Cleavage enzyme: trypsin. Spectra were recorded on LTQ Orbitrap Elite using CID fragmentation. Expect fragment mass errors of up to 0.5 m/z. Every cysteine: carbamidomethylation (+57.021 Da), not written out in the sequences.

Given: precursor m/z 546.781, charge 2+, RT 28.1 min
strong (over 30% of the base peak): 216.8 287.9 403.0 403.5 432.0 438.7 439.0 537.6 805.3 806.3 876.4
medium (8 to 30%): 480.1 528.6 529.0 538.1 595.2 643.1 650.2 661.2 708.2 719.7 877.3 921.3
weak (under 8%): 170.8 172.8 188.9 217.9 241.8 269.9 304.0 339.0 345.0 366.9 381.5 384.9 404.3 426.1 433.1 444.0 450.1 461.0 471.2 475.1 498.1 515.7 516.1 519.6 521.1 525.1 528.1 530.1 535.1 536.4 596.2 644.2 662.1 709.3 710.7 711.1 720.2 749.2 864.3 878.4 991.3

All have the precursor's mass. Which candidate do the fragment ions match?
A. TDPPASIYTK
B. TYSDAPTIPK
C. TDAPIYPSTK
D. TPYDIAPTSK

TDAPIYPSTK, labeled C.

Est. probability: 99%
Annotation:
188.9,a2
216.8,b2
269.9,b3-H2O
287.9,b3
366.9,b4-H2O
384.9,b4
403.0,y7²⁺
432.0,y4
433.1,y4 isotope
438.7,y8²⁺
480.1,b5-H2O
498.1,b5
537.6,parent-H2O²⁺
595.2,y5
596.2,y5 isotope
643.1,b6-H2O
644.2,b6-H2O isotope
661.2,b6
662.1,b6 isotope
708.2,y6
709.3,y6 isotope
805.3,y7
806.3,y7 isotope
876.4,y8
877.3,y8 isotope
991.3,y9